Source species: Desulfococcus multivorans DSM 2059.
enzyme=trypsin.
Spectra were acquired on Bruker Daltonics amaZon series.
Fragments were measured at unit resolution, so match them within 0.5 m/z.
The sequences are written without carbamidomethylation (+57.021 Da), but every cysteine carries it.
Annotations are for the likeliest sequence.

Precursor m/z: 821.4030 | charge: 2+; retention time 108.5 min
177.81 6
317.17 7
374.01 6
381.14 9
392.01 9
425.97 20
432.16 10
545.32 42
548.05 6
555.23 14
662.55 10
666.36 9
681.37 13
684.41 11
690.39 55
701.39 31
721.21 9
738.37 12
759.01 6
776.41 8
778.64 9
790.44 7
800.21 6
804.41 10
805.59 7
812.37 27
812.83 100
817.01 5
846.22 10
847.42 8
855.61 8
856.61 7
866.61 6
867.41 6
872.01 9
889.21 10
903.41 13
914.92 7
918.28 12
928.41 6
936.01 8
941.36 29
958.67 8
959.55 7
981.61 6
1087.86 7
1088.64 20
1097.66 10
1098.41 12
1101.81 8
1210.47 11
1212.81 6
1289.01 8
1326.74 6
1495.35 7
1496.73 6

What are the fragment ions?
317.17	y3 +GLK
432.16	y4 +D
545.32	y5 +L
701.39	y7 +GV
958.67	y9 +EQ
690.39	y12^2 +YEE
425.97	b3 +YVY
555.23	b4 +E
941.36	b7 +EEQ
1097.66	b9 +GV
1210.47	b10 +L
681.37	y12-18^2
666.36	b5-18
684.41	b5 or y7-17
812.83	precursor-18^2

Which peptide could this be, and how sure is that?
{"YVYEEEQGVLDGLK": "99%"}

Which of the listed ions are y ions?
y3, y4, y5, y7, y9 and y12.

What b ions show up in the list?
b3, b4, b7, b9 and b10.